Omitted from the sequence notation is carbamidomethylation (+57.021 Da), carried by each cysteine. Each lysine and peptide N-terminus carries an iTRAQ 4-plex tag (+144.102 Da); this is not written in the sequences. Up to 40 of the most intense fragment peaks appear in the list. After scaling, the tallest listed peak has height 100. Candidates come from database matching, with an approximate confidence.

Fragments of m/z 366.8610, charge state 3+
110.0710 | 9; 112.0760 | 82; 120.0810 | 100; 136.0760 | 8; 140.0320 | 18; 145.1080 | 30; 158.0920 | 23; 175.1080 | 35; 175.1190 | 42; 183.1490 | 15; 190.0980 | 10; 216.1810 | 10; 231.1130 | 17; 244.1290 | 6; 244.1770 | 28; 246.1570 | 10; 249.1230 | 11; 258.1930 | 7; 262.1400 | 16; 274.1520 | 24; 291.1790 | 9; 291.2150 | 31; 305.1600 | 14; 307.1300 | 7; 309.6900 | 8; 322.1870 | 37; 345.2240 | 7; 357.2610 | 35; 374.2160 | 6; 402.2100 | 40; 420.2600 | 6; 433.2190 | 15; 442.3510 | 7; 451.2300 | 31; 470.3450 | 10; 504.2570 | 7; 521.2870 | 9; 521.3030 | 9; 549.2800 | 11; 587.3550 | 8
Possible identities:
  EQFVEFR (secure, 99%)
Chemical formula: C48[13C]3H75N12[15N]O14
Calculated mass: 1097.5627 Da
Precursor error: -1.4 ppm
Bonds covered: 6 of 6
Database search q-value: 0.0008
Organism: Mus musculus
Stretches of unproven order: none
What each peak is:
110.0710 | 9 n/a; 112.0760 | 82 n/a; 120.0810 | 100 imm. F; 136.0760 | 8 n/a; 140.0320 | 18 n/a; 145.1080 | 30 intact tag; 158.0920 | 23 y1-NH3; 175.1080 | 35 n/a; 175.1190 | 42 y1; 183.1490 | 15 n/a; 190.0980 | 10 n/a; 216.1810 | 10 n/a; 231.1130 | 17 n/a; 244.1290 | 6 n/a; 244.1770 | 28 n/a; 246.1570 | 10 a1; 249.1230 | 11 n/a; 258.1930 | 7 n/a; 262.1400 | 16 n/a; 274.1520 | 24 b1; 291.1790 | 9 n/a; 291.2150 | 31 n/a; 305.1600 | 14 y2-NH3; 307.1300 | 7 n/a; 309.6900 | 8 n/a; 322.1870 | 37 y2; 345.2240 | 7 n/a; 357.2610 | 35 n/a; 374.2160 | 6 a2; 402.2100 | 40 b2; 420.2600 | 6 n/a; 433.2190 | 15 y3-H2O; 442.3510 | 7 n/a; 451.2300 | 31 y3; 470.3450 | 10 n/a; 504.2570 | 7 n/a; 521.2870 | 9 a3; 521.3030 | 9 n/a; 549.2800 | 11 b3; 587.3550 | 8 n/a

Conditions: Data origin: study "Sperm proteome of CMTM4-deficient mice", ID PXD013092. Derived from Mus musculus. For digestion, trypsin was used. The instrument was Q Exactive.